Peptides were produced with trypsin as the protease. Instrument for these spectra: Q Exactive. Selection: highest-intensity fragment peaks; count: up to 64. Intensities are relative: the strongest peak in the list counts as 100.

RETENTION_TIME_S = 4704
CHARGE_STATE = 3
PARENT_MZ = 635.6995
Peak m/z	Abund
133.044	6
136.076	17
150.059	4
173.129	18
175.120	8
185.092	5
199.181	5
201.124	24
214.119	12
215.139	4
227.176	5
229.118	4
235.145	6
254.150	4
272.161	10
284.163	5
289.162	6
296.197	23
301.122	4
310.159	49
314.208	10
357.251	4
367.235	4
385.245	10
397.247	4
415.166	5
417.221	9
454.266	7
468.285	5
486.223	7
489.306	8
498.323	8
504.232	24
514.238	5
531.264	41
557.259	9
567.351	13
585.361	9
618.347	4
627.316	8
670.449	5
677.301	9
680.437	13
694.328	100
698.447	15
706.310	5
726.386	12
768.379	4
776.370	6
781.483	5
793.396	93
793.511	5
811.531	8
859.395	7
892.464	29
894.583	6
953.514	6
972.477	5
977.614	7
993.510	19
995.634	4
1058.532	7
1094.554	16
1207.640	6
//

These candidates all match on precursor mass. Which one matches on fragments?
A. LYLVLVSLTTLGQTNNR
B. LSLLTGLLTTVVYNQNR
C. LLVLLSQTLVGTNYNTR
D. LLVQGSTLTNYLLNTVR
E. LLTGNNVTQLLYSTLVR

LSLLTGLLTTVVYNQNR, choice B.

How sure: high, 99%
Fragment assignments: 694.33 -> y5+, 793.40 -> y6+, 531.26 -> y4+, 892.46 -> y7+, 201.12 -> b2+, 296.20 -> b3-H2O+, 993.51 -> y8+, 173.13 -> a2+, 136.08 -> imm. Y, 1094.55 -> y9+, 698.45 -> b7+, 680.44 -> b7-H2O+, 567.35 -> b6-H2O+, 272.16 -> int(LTG), 385.25 -> int(LLTG), 314.21 -> b3+, 585.36 -> b6+, 677.30 -> y5-NH3+, 417.22 -> y3+, 811.53 -> b8+, 175.12 -> y1+, 289.16 -> y2+, 1207.64 -> y10+, 776.37 -> y6-NH3+, 199.18 -> int(LL-CO), 670.45 -> a7+, 227.18 -> int(LL), 514.24 -> y4-NH3+, 254.15 -> int(LTG-H2O), 215.14 -> int(LT)